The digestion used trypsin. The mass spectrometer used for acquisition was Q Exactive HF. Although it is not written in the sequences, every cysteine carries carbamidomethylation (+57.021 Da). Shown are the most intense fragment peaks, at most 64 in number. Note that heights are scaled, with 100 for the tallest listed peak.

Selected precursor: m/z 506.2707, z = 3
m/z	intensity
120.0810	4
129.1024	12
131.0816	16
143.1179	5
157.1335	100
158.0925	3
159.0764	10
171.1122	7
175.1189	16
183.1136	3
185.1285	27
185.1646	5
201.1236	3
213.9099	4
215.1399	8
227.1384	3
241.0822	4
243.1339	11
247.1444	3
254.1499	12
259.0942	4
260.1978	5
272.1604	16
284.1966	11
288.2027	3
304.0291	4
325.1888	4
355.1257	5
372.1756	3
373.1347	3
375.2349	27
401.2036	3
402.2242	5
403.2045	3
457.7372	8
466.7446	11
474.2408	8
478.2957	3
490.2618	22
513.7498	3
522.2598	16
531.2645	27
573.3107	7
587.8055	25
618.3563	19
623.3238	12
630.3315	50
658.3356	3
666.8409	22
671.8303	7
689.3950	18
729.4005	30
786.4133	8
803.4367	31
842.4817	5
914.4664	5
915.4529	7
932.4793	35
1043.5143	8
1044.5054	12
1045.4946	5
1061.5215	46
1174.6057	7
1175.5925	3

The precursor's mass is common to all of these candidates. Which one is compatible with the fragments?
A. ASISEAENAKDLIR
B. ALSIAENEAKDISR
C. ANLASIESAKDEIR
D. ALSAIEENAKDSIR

D = ALSAIEENAKDSIR.

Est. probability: 0.99
Fragment ions:
internal-SA-CO 131.0816
a(2) 157.1335
y(1)-NH3 158.0925
internal-SA 159.0764
y(1) 175.1189
internal-LS-H2O 183.1136
b(2) 185.1285
internal-LS 201.1236
internal-IE-CO 215.1399
internal-EE-H2O 241.0822
internal-IE 243.1339
b(3)-H2O 254.1499
internal-EE 259.0942
b(3) 272.1604
y(2) 288.2027
b(4)-H2O 325.1888
internal-EEN-H2O 355.1257
internal-IEE 372.1756
internal-EEN 373.1347
y(3) 375.2349
internal-SAIE 401.2036
y(7)++ 402.2242
y(8)-H2O++ 457.7372
y(8)++ 466.7446
y(4) 490.2618
y(9)-H2O++ 522.2598
y(9)++ 531.2645
y(10)++ 587.8055
y(5) 618.3563
y(11)++ 623.3238
y(12)++ 666.8409
y(6) 689.3950
y(7)-NH3 786.4133
y(7) 803.4367
y(8)-H2O 914.4664
y(8)-NH3 915.4529
y(8) 932.4793
y(9)-H2O 1043.5143
y(9) 1061.5215
y(10) 1174.6057
Likely interfering peptide: GLIVGVANNR (2+, m/z 506.80): b(2) 171.1122, b(3) 284.1966, y(3) 403.2045, y(4) 474.2408, y(5) 573.3107, y(6) 630.3315, y(7) 729.4005, y(8) 842.4817